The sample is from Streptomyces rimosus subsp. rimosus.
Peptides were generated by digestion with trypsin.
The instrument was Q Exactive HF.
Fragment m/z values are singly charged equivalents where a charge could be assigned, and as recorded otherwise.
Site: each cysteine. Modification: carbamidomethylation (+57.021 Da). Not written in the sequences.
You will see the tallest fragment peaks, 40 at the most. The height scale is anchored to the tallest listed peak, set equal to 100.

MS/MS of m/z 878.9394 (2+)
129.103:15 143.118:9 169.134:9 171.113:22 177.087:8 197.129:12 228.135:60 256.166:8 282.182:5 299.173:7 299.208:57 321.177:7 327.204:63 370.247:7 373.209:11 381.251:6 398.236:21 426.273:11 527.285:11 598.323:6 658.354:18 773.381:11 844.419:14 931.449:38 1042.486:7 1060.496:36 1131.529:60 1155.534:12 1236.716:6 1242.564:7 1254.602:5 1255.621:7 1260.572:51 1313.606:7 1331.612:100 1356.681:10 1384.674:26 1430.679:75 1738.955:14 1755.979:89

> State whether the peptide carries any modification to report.
Nope.

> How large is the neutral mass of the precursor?
Subtract 1.00728 from the m/z and multiply the result by 2: 1755.864 Da.

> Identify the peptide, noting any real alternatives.
VAGVVAEAESADREPVSA
Posterior probability: 99%

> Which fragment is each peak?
[(177.087, "y2"), (373.209, "y4"), (658.354, "y6"), (773.381, "y7"), (844.419, "y8"), (931.449, "y9"), (1060.496, "y10"), (1131.529, "y11"), (1260.572, "y12"), (1331.612, "y13"), (1430.679, "y14"), (171.113, "b2"), (228.135, "b3"), (327.204, "b4"), (426.273, "b5"), (1255.621, "b13"), (1384.674, "b14"), (1042.486, "y10-H2O"), (1242.564, "y12-H2O"), (1313.606, "y13-H2O"), (143.118, "a2"), (299.208, "a4"), (1356.681, "a14"), (169.134, "int PV-CO"), (197.129, "int PV"), (256.166, "int GVV")]

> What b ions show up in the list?
b2, b3, b4, b5, b13 and b14.

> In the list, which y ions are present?
y2, y4, y6, y7, y8, y9, y10, y11, y12, y13 and y14.